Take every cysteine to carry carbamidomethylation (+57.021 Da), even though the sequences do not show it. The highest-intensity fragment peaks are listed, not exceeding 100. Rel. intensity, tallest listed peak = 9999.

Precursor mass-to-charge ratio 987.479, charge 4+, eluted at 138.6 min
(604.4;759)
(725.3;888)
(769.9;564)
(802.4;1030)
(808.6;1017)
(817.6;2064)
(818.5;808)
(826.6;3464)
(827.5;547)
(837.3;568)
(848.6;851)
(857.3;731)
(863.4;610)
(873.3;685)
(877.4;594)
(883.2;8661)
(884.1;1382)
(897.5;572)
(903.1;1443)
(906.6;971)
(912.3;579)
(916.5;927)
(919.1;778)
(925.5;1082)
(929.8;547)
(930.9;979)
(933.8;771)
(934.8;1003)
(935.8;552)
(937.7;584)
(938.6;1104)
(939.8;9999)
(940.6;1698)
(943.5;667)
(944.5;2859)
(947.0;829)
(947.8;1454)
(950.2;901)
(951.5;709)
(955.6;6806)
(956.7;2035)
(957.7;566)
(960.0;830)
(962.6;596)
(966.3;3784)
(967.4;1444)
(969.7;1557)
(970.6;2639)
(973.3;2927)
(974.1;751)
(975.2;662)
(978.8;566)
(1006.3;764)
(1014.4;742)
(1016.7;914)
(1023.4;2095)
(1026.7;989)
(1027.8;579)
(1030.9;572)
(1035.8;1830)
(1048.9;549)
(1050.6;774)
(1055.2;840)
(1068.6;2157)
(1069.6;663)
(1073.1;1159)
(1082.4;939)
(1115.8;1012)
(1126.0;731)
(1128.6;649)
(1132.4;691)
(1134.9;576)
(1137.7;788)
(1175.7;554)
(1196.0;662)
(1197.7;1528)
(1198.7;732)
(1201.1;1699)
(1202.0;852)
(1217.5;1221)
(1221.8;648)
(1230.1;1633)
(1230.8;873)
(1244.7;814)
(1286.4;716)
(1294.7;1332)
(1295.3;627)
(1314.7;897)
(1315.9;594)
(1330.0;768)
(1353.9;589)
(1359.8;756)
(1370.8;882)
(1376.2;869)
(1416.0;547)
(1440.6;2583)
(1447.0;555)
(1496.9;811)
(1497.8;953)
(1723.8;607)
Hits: unassigned

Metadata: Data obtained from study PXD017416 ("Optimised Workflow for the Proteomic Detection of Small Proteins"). The sample was sourced from Bacillus subtilis subsp. subtilis str. 168. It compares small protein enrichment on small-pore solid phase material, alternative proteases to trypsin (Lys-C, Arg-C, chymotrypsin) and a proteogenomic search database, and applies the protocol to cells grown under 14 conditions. Sample details: strain: 168 trp+; material: cells; extract: Lys-C digest; method: LTQ Orbitrap Elite, CID. Proteins were proteolysed with trypsin. MS/MS fragmentation: CID. Fragments were measured at unit resolution, so match them within 0.5 m/z.